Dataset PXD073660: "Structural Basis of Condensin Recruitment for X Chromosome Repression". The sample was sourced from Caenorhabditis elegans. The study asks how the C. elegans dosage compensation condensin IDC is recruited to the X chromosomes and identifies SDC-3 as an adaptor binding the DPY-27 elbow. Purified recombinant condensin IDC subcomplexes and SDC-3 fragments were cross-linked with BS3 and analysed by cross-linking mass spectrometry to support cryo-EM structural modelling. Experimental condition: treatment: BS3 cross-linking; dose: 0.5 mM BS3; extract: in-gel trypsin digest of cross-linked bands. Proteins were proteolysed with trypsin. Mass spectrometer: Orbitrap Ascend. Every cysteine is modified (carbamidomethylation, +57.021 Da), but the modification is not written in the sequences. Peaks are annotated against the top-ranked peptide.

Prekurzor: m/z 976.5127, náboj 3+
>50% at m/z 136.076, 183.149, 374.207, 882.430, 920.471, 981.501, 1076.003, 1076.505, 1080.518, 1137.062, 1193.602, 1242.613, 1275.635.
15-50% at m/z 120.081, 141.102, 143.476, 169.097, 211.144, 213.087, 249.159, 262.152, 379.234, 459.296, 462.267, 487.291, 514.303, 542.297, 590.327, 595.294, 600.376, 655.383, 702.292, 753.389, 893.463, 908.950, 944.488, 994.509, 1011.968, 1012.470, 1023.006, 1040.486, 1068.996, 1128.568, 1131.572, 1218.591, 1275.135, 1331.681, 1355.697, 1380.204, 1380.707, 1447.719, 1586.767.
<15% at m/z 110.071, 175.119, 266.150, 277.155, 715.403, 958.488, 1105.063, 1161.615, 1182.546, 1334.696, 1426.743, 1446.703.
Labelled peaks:
- 110.071: immonium H
- 136.076: immonium Y
- 141.102: a2
- 169.097: b2
- 266.150: b3
- 374.207: int. PLY
- 379.234: b4
- 487.291: int. PLYI
- 514.303: a5
- 542.297: b5
- 595.294: y5
- 600.376: int. PLYIL
- 655.383: b6
- 715.403: int. PLYILD
- 893.463: y8
- 908.950: y17(2+)
- 920.471: y25(3+)
- 958.488: y18(2+)
- 994.509: y9
- 1023.006: y19(2+)
- 1080.518: y20(2+)
- 1105.063: y21-CH4SO(2+)
- 1131.572: y10
- 1137.062: y21(2+)
- 1193.602: y22(2+)
- 1218.591: y11
- 1275.135: y23(2+)
- 1275.635: y23(2+) 13C
- 1331.681: y12
- 1380.204: y25(2+)
- 1380.707: y25(2+) 13C
- 1446.703: y13
- 1447.719: y13 13C
Peptide: PAPLYILDEVDAALDLSHTANIGMM[Oxidation]IK (confidence 50%); PAPLYILDEVDAALDLSHTANIGM[Oxidation]MIK (confidence 40%)
Species: Caenorhabditis elegans